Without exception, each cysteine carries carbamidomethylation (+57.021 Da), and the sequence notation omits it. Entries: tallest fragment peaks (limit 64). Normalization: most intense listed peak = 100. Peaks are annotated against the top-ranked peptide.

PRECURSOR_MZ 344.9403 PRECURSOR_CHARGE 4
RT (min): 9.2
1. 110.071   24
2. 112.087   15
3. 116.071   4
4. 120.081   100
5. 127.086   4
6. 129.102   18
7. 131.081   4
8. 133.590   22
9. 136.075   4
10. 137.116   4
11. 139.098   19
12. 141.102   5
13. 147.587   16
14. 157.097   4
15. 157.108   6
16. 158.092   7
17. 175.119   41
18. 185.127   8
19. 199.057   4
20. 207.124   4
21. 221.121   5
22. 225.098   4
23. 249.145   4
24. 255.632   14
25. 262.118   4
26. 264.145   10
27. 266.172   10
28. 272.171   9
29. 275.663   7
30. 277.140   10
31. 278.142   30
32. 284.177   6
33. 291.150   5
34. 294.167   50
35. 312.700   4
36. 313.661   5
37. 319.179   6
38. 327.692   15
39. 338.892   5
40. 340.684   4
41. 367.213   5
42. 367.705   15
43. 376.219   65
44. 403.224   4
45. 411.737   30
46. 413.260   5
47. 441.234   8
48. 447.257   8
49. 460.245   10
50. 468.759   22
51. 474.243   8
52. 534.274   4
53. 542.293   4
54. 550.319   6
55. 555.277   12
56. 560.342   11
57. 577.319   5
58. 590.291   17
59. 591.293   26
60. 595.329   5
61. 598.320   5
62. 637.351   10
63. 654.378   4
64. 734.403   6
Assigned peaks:
m/z 175.119: y1+
m/z 284.177: y4++
m/z 654.378: y5+
m/z 327.692: y5++
m/z 376.219: y6++
m/z 411.737: y7++
m/z 468.759: y8++
m/z 542.293: y9++
m/z 294.167: b2+
m/z 147.587: b2++
m/z 441.234: b3+
m/z 221.121: b3++
m/z 555.277: b4+
m/z 278.142: b4++
m/z 313.661: b5++
m/z 157.108: y1-H2O+
m/z 158.092: y1-NH3+
m/z 413.260: y3-NH3+
m/z 550.319: y4-NH3+
m/z 275.663: y4-NH3++
m/z 637.351: y5-NH3+
m/z 319.179: y5-NH3++
m/z 734.403: y6-NH3+
m/z 367.213: y6-H2O++
m/z 367.705: y6-NH3++
m/z 403.224: y7-NH3++
m/z 460.245: y8-NH3++
m/z 277.140: b2-NH3+
m/z 266.172: a2+
m/z 340.684: prec-NH3++++
m/z 225.098: internal SH
m/z 262.118: internal FN
m/z 577.319: internal PSHVR
m/z 110.071: immonium H
m/z 112.087: immonium R-NH3
m/z 120.081: immonium F
First choice: RHFNAPSHVRR
How sure: 99%
Mods: none
Molecular formula: C59H93N25O14
Precursor mass error: -0.9 ppm
Protein match: Ribosomal protein uL24-like (RPL26L1, Q9UNX3)
Position in protein: 17-27
Organism: Homo sapiens
Observed mass: 1375.732 Da

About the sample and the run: Sample origin: Homo sapiens. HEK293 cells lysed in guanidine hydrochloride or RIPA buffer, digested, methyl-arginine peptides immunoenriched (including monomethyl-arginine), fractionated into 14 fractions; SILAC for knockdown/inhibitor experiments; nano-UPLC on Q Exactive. The sample: strain: HEK293; material: cells; method: SILAC labelling; fraction: 13. The proteins had been digested by trypsin. Fragment ions were generated by HCD.